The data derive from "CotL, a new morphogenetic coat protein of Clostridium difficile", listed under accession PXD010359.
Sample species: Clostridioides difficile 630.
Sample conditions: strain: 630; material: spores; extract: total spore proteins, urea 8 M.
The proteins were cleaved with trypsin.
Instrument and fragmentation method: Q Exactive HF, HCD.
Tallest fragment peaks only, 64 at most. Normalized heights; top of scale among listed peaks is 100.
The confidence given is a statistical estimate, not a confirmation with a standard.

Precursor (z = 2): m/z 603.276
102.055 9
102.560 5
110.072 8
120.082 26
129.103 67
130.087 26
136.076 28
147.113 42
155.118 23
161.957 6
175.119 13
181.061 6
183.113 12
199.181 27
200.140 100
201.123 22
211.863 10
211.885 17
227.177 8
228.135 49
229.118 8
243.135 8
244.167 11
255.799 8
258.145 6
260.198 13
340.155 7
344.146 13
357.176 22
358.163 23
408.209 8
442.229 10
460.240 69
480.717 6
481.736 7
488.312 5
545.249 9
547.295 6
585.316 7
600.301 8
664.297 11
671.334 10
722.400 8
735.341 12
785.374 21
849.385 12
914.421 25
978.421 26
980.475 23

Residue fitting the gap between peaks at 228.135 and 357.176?
The residue matching the gap of 129.041 is glutamate (E), residue mass 129.043.

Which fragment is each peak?
102.055 is imm. E | 129.103 is y1-H2O | 130.087 is y1-NH3 | 147.113 is y1 | 200.140 is a2 | 228.135 is b2 | 243.135 is internal LE | 258.145 is y2-H2O | 340.155 is b3-NH3 | 357.176 is b3 | 442.229 is y4-H2O | 460.240 is y4 | 600.301 is y6-CH4SO | 664.297 is y6 | 671.334 is y7-CH4SO | 735.341 is y7 | 785.374 is y8-CH4SO | 849.385 is y8 | 914.421 is y9-CH4SO | 978.421 is y9

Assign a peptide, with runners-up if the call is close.
NLENAGM[+15.9949]PSEK 99%

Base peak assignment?
m/z: 200.140 | Ion: a2 | Description: the first 2 residues (NL), charge 1+, minus CO

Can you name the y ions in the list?
y1, y4, y6, y7, y8 and y9.

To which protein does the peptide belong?
Peroxiredoxin (cotE, Q18BV5), residues 588 to 598.